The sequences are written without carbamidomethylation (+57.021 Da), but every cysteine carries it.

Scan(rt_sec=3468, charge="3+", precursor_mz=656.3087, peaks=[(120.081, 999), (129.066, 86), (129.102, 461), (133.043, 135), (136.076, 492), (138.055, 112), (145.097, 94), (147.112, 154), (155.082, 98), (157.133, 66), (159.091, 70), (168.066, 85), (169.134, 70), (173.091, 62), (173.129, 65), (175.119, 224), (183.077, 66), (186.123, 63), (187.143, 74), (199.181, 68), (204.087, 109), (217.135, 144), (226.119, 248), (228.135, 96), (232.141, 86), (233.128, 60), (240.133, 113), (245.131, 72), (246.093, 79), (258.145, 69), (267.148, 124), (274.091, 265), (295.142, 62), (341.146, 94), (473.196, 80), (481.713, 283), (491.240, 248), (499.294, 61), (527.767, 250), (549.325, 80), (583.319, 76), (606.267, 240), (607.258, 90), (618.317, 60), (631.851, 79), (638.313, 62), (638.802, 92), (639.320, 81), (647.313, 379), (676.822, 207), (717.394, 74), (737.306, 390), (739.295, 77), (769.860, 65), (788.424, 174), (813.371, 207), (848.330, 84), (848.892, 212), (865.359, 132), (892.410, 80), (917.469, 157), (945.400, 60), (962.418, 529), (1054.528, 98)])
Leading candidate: EKMIVQFEPQMDGCVR
ID confidence: 90%
Elemental formula: C83H135N23O26S3 | Theoretical neutral mass: 1965.9111 Da | Matched intensity: 35% | Bond coverage: 7 of 15 | Source protein: Sex hormone-binding globulin (shbg, Q5MNV9) | Residues: 179-194 | Observed mass: 1965.904 Da | Order taken from the database: E1-K2, M3-E8, G13-V15
Fragment assignments:
- y1 +R, 175.12
- y4 +GCV, 491.24
- y5 +D, 606.27
- y6 +M, 737.31
- y7 +Q, 865.36
- y8 +P, 962.42
- y8²⁺, 481.71
- b2 +EK, 258.15
- y8-NH3, 945.40
- y8-NH3²⁺, 473.20
- b2-H2O, 240.13
- immonium F, 120.08
- immonium C(cam), 133.04

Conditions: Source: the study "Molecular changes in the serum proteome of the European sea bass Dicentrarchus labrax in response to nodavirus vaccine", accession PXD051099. Source organism: Dicentrarchus labrax. Serum proteins run briefly into SDS-PAGE, excised as a single band, trypsin digested; peptides separated by reverse-phase nanoLC (Vanquish Neo) and analysed label-free on an Orbitrap Exploris 480. The sample: material: blood serum. Digestion: trypsin. Mass spectrometer: Orbitrap Exploris 480.